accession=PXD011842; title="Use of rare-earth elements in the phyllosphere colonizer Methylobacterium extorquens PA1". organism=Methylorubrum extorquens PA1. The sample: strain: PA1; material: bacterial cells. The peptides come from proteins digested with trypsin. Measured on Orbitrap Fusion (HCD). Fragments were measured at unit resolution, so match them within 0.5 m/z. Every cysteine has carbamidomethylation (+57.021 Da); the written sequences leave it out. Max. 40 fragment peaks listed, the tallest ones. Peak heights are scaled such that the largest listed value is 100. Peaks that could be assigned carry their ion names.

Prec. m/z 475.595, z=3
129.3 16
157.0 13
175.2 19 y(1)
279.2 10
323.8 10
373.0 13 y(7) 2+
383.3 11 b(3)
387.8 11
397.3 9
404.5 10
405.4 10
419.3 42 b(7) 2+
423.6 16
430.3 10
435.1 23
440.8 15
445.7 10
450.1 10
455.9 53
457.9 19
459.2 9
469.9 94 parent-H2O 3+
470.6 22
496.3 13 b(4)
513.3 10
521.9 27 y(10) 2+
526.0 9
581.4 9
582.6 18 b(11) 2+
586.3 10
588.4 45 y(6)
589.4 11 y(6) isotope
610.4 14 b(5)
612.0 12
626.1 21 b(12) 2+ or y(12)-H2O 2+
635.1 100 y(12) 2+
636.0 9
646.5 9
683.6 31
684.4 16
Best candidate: RPELNARPTGASR (99%)
PTMs: none
Explained intensity: 52%
Bond coverage: 8 of 12
Observed mass: 1423.763 Da